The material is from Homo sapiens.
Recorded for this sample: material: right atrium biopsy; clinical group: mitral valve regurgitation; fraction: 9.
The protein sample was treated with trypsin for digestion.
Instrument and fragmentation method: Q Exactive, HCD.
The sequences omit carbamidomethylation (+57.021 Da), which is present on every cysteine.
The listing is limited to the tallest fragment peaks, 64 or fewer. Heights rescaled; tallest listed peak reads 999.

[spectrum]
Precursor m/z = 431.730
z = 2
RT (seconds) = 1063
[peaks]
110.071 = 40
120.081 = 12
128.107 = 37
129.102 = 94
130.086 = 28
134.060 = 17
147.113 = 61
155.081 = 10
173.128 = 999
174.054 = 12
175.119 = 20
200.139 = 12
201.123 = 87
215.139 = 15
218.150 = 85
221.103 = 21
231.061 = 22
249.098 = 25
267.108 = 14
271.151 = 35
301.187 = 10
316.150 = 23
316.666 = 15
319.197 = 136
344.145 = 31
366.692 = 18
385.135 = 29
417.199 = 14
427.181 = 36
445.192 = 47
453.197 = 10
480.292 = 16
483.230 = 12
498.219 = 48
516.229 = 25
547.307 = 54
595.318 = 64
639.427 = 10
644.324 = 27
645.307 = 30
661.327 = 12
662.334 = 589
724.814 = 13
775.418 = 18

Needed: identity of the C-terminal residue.
Lysine (K).

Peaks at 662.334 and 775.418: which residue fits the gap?
The gap comes to 113.084. The residue that fits is leucine or isoleucine (L/I), residue mass 113.084.

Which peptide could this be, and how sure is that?
#1 SLDIDTAK [confident]

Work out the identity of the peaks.
129.102  y1-18
130.086  y1-17
147.113  y1
173.128  a2
200.139  y2-18
201.123  b2
218.150  y2
301.187  y3-18
316.150  b3
319.197  y3
344.145  DID internal
417.199  y4-17
445.192  DIDT internal
547.307  y5
644.324  y6-18
645.307  b6
662.334  y6
775.418  y7